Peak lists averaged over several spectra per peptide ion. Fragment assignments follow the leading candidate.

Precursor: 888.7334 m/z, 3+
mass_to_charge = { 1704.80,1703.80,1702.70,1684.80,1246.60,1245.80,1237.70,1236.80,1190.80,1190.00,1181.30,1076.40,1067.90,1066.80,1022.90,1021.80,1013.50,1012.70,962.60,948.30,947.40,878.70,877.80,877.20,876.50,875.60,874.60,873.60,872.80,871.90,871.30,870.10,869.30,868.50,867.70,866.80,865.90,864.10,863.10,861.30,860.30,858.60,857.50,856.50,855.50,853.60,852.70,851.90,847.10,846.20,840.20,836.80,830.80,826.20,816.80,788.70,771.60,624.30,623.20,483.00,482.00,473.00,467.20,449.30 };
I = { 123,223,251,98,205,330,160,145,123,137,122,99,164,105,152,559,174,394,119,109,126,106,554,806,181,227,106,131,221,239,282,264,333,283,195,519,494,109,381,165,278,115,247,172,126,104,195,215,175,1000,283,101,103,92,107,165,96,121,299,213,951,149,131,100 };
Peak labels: y3 +YER 467.20, y4 +R 623.20, y6 +HD 875.60, y7 +S 962.60, y7^2 482.00, y14^2 816.80, y15^2 +V 865.90, y16^2 +Y 947.40, y20^2 1190.00, y21^3 +R 846.20, b15 1702.70, b15^2 851.90, b18^2 +SHD 1021.80, b21^2 +RYE 1245.80, b21^3 830.80, y18^2 or a9 1076.40, b20^2 or y20-H2O^2 1181.30, b15+i 1703.80
Leading candidate: ERVEQEYVASAMHGDSHDRYER (confidence 0.99)
Modified residues: none
Elemental formula: C110H166N36O40S
Calculated mass: 2663.1783 Da
Cleavages seen: 10 of 21
Order not shown by the fragments: V3-E6, A9-D15, H17-D18, Y20-E21

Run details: The sample was taken from Rattus norvegicus. Fragmentation was done with CID. Fragments were measured at unit resolution, so match them within 0.5 m/z.